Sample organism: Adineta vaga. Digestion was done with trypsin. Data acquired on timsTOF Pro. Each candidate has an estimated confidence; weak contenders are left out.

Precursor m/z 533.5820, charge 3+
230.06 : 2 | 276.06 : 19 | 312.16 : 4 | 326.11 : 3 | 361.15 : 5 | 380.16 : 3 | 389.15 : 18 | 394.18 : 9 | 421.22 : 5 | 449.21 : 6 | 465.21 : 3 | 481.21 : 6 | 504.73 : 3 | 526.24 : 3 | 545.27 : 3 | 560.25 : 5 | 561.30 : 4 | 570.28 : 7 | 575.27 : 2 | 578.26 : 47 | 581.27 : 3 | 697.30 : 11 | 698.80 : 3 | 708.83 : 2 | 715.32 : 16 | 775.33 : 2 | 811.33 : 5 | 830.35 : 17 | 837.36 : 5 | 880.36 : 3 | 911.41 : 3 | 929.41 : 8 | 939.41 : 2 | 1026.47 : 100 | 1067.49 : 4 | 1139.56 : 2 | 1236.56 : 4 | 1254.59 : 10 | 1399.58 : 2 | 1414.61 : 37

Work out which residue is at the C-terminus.
K (lysine).

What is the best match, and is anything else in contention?
AIC[Carbamidomethyl]DLPVDHPSC[Carbamidomethyl]SK (prob. 0.99)

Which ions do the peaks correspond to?
ion	m/z
PVD internal	312.16
IC[Carbamidomethyl]D internal	389.15
y3	394.18
PVDH internal	449.21
y8^2+	465.21
y4	481.21
y9-H2O^2+	504.73
y5-H2O	560.25
y10^2+	570.28
y5	578.26
y12-H2O^2+	698.80
y6	715.32
y7	830.35
y8-H2O	911.41
y8	929.41
y9	1026.47
y10	1139.56
y11-H2O	1236.56
y11	1254.59
y12	1414.61

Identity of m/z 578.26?
Identity of m/z 578.26: y5 - the last 5 residues (PSCSK), charge 1+.

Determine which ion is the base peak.
m/z 1026.47 is identified as y9, representing the last 9 residues (PVDHPSCSK), charge 1+.

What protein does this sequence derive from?
General transcription and DNA repair factor IIH helicase/translocase subunit XPB (EDS130_LOCUS3334, A0A813QPY3, Adineta ricciae), residues 177 to 190 (shared; other genes: 2).